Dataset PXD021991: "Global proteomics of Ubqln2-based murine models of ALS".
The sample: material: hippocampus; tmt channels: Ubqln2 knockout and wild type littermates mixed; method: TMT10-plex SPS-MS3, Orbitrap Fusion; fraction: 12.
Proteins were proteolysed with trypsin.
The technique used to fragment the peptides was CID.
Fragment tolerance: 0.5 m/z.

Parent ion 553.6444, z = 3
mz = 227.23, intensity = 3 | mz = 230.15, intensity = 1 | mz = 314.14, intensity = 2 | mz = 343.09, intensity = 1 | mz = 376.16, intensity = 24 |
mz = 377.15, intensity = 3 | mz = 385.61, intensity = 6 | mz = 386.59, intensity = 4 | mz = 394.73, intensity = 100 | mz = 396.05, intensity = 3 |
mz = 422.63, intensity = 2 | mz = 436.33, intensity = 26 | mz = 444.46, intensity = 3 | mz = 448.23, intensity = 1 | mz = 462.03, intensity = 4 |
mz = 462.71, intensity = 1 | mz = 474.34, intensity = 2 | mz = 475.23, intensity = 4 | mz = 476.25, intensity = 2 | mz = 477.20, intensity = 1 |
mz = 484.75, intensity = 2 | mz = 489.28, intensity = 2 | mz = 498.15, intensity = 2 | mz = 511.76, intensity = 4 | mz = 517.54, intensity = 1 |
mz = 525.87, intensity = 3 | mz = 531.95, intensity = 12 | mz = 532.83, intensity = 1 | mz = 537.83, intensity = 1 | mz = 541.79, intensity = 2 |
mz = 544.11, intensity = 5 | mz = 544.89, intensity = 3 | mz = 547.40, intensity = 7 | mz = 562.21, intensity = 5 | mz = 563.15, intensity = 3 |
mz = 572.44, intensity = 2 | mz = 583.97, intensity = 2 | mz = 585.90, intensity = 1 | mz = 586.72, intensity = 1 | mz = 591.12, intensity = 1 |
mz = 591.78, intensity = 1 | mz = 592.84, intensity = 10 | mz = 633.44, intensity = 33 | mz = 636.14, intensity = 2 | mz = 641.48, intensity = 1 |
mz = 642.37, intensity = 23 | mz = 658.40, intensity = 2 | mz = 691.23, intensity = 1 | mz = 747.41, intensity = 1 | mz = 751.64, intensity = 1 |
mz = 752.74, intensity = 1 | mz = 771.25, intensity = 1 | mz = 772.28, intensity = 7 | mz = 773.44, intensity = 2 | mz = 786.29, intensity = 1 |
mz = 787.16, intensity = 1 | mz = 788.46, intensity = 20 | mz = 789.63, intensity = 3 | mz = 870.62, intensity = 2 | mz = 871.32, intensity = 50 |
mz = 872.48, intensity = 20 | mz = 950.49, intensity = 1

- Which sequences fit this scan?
  (+229.16)-NEAPMVPESVK(+229.16) (very high)

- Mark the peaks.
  {"376.16": "y_1", "475.23": "y_2", "562.21": "y_3", "788.46": "y_5", "394.73": "y_5^2+", "444.46": "y_6^2+", "544.11": "b_3", "772.28": "b_5", "871.32": "b_6", "436.33": "b_6^2+", "484.75": "b_7^2+", "592.84": "b_9^2+", "642.37": "b_10^2+", "385.61": "y_5-H2O^2+", "633.44": "b_10-H2O^2+", "377.15": "y_1 isotope", "476.25": "y_2 isotope", "773.44": "b_5 isotope", "789.63": "y_5 isotope", "872.48": "b_6 isotope"}